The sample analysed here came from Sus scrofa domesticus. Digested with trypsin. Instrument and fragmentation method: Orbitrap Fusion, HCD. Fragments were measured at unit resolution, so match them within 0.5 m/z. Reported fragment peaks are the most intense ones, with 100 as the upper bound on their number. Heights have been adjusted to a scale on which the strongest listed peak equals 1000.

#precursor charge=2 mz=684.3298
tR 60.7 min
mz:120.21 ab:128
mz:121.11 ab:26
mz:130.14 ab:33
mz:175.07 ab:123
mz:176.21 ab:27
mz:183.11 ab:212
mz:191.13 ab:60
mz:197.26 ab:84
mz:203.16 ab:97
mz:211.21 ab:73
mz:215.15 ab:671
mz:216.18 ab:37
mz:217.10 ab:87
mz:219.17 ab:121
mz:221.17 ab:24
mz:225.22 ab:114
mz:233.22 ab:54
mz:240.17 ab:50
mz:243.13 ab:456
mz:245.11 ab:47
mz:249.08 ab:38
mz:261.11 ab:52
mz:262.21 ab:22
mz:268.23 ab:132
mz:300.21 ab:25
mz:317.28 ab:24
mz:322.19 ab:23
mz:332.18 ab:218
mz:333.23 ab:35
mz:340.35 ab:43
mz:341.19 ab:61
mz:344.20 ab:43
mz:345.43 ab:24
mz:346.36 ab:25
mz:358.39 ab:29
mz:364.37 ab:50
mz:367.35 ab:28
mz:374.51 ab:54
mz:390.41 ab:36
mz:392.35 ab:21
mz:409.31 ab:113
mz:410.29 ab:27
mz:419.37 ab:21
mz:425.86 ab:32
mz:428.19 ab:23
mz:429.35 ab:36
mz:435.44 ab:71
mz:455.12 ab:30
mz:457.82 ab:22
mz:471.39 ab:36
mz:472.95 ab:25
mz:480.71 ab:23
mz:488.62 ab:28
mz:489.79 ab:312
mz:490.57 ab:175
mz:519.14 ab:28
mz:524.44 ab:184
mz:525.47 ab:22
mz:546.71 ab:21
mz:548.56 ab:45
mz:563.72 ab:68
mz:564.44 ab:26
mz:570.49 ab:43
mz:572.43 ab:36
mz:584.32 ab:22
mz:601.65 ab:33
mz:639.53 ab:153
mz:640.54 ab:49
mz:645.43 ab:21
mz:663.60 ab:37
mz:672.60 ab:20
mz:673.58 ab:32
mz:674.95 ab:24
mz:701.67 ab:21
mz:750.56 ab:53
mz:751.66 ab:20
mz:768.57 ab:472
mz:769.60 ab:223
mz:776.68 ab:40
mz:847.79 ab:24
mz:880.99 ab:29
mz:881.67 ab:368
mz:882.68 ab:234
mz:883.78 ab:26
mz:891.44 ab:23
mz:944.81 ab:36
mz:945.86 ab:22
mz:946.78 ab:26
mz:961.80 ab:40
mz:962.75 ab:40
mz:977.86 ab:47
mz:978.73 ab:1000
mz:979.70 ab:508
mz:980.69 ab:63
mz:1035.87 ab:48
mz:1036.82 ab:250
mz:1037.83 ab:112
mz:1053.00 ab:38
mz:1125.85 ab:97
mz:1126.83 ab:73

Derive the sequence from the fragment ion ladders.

From precursor m/z 684.3298 and charge 2+, the neutral mass comes to 1366.645 Da.

y ladder from the C-terminus, baseline water + proton = 19.018:
y1 175.07: +156.05 = R
y3 409.31: +234.24 = a gap, perhaps A + Y, or F + S, or H + P, or M(+15.99) + S
y4 524.44: +115.13 = D
y5 639.53: +115.09 = D
y6 768.57: +129.04 = E
y7 881.67: +113.10 = L/I
y8 978.73: +97.06 = P
y9 1125.85: +147.12 = F
Remaining mass between the last y ion and MH+: 241.80 = a gap, perhaps E + L/I, or K/Q + N

b series, N-terminal residue first, counted from a proton (1.007):
b2 243.13: +242.12 = a gap, perhaps E + L/I, or K/Q + N
b3 390.41: +147.28 = F

So far the sequence reads <gap 242.12>FPLEDD<gap 234.24>R, with masses in place of the unread parts. L stands for leucine or isoleucine, which have the same mass.

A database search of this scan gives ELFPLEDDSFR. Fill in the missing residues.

EL weighs 242.127, for the gap of 242.12.
SF weighs 234.100, for the gap of 234.24.
Whole peptide: calculated 1366.640 Da, measured 1366.645.

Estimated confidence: confident
Assignments: y(1)+ 175.07, y(3)+ 409.31, y(4)+ 524.44, y(5)+ 639.53, y(6)+ 768.57, y(7)+ 881.67, y(8)+ 978.73, y(8)++ 489.79, y(9)+ 1125.85, b(2)+ 243.13, b(3)+ 390.41, y(6)-H2O+ 750.56, b(2)-H2O+ 225.22, a(2)+ 215.15, immonium F 120.21, y(3)+ 13C 410.29, y(4)+ 13C 525.47, y(5)+ 13C 640.54, y(6)+ 13C 769.60, y(7)+ 13C 882.68, y(8)+ 13C 979.70, y(9)+ 13C 1126.83